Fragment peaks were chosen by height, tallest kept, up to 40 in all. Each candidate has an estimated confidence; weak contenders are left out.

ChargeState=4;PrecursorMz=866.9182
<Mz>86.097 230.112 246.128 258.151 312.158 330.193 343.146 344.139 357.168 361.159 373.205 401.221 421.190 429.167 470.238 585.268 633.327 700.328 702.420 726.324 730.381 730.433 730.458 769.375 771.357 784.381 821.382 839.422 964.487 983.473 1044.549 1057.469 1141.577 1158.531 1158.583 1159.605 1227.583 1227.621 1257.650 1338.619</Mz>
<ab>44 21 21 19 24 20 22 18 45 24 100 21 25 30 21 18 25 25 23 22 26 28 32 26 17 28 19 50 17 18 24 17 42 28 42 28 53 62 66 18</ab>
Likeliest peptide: FLC(+57.02)SLFAPVC(+57.02)LDDLDETIQPC(+57.02)HSLC(+57.02)VQVK
Chance of being right: 60%
Neutral mass: 3463.644 Da
Explained peaks: 633.327: y5, 1227.583: y10, 421.190: b3, 839.422: b7, 1338.619: y11-NH3, 86.097: Imm-L/I

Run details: The sample was obtained from Homo sapiens. Cleavage enzyme: trypsin. The experiment used TripleTOF 5600 as its mass spectrometer.